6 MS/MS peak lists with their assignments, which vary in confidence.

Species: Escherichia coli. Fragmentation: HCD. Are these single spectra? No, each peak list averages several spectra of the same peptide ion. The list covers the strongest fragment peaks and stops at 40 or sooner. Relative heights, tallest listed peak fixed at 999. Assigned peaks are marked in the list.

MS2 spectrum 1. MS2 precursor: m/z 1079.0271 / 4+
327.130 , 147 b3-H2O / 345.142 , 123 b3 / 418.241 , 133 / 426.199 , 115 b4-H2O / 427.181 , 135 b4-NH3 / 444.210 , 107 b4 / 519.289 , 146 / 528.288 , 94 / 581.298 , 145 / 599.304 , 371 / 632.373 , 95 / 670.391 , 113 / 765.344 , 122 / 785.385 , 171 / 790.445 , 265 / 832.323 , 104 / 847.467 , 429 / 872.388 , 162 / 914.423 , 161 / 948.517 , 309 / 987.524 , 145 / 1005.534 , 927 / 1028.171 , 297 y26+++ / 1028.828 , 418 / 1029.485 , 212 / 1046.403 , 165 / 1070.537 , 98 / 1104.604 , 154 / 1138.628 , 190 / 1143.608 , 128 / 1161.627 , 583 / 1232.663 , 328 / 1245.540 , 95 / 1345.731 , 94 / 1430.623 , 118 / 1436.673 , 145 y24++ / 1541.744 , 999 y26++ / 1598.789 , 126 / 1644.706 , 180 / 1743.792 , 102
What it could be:
* QDTVLASNTSTIPISELANALERPENFC[Carbamidomethyl]GMHFFNPVHR | 60%

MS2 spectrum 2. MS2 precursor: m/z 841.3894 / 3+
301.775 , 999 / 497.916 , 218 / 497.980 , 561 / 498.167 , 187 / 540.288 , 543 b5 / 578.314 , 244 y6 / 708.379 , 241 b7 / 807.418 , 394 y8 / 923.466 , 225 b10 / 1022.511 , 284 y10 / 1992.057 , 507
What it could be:
* RAPNTPASGANGDGSM[Oxidation]SQTQSGSTVK | 60%

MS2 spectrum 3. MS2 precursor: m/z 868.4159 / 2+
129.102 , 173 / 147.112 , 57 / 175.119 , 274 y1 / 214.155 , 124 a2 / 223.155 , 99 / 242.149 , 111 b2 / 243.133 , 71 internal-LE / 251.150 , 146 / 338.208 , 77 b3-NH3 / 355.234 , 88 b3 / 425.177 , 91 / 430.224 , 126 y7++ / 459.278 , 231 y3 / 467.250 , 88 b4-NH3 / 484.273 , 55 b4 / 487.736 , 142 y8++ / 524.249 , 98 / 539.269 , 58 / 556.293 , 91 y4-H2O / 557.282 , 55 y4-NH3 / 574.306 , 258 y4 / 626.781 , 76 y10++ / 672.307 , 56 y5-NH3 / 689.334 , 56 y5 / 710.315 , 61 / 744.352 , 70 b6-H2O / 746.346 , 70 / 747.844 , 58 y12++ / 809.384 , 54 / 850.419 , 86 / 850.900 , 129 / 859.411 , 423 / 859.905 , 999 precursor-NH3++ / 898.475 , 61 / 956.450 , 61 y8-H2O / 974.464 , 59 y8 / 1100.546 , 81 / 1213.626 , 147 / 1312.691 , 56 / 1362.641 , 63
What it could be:
* QLLEYDDVAN[Deamidated]DQRR | 99%
Molecular formula: C72H114N22O28; Calculated monoisotopic mass: 1734.8173 Da; Organism: Escherichia coli

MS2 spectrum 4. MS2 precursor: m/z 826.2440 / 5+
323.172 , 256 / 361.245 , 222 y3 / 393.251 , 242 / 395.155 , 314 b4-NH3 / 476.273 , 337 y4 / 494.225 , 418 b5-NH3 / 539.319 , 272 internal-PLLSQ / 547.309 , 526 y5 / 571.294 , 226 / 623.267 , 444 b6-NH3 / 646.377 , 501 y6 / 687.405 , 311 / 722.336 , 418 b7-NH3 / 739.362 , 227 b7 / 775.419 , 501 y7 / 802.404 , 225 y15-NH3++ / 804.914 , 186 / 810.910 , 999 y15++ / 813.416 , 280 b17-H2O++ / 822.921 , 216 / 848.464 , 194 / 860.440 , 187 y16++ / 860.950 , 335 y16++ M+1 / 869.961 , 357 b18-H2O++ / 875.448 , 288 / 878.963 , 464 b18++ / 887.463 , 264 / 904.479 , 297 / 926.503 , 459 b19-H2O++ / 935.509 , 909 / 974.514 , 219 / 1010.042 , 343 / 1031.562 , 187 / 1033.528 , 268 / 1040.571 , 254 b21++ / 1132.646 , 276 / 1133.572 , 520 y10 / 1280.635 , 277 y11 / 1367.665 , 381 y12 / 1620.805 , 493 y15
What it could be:
* QPGEVEVPVIGGHSGVTILPLLSQVPGVSFTEQEVADLTK | 90%
Molecular formula: C185H300N46O60; Calculated monoisotopic mass: 4126.1838 Da; Organism: Escherichia coli

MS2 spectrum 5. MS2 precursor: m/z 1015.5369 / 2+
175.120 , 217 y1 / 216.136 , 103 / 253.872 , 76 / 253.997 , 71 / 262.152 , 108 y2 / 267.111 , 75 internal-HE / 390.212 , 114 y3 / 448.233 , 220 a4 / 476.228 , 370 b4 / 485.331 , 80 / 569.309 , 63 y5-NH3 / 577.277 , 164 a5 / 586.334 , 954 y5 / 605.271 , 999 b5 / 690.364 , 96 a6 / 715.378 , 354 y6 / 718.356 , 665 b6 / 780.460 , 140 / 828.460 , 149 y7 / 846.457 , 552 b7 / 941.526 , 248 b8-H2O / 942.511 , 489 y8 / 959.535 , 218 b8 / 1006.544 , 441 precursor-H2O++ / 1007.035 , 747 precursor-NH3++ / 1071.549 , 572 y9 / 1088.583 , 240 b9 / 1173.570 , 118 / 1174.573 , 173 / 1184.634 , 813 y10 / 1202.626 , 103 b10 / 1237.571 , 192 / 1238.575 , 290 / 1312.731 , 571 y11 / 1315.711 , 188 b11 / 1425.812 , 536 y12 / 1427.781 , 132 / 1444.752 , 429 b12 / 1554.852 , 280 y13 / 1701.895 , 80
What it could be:
* Q[Gln->pyro-Glu]VQHELKLENIEPVQSR | 99%
Molecular formula: C88H144N26O29; Calculated monoisotopic mass: 2029.0593 Da; Organism: Escherichia coli

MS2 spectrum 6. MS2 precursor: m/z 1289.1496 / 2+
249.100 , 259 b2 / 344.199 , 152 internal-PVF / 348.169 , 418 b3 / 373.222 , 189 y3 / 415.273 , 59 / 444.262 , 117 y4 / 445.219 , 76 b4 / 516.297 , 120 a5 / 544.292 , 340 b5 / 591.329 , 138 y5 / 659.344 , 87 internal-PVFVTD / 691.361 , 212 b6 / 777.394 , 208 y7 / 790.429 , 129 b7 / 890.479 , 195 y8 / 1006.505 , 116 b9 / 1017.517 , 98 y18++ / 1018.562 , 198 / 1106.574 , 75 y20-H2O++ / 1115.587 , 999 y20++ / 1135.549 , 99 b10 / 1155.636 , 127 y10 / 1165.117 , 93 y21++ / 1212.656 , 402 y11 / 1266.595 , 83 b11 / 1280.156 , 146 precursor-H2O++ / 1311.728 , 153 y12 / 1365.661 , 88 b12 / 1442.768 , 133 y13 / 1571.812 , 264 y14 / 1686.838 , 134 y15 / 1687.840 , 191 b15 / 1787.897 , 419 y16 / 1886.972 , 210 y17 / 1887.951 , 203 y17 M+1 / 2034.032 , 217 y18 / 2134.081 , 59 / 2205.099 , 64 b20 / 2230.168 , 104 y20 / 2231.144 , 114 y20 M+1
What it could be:
* Q[Gln->pyro-Glu]HVPVFVTDEMVGHKLGEFAPTR | 99%
Molecular formula: C117H177N31O33S; Calculated monoisotopic mass: 2576.2846 Da; Organism: Escherichia coli